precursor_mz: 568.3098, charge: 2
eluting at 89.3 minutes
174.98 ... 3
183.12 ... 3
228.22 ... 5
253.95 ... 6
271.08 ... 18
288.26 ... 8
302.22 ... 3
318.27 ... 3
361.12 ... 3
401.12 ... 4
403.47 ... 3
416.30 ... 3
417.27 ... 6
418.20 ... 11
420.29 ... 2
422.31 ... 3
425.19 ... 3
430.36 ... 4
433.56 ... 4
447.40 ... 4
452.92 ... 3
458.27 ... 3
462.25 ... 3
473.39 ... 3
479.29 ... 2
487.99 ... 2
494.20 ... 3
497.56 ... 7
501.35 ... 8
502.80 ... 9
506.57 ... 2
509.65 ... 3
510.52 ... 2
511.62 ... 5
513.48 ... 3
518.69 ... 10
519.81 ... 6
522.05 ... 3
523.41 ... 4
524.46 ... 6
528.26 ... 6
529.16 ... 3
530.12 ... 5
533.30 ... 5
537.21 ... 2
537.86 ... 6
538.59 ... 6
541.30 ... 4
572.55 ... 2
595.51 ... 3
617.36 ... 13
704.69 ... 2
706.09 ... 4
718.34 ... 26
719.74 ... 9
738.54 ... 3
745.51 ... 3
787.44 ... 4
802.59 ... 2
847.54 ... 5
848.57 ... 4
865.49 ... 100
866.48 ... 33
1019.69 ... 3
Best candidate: VK[Carbamyl]FTAEELR - 0.90
Calculated monoisotopic mass: 1134.6033 Da | Precursor error: +1.5 ppm | Cleavages seen: 6 of 8 | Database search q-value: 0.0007 | Stretches of unproven order: A5-E6, L8-R9
Annotated peaks: 288.26 y2 | 417.27 y3 | 617.36 y5 | 718.34 y6 | 865.49 y7 | 518.69 y8^2 | 271.08 b2 | 418.20 b3 | 528.26 y4-H2O | 847.54 y7-H2O | 501.35 b4-H2O | 866.48 y7 13C

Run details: Organisms in this study: Triticum aestivum and [Pennisetum] glaucum subsp. monodii. Sample conditions: extract: total protein, SDS-PAGE pre-fractionated, in-gel tryptic digest. Protease used: trypsin. Instrument: LTQ Orbitrap Elite; fragmentation: CID. Expect fragment mass errors of up to 0.5 m/z.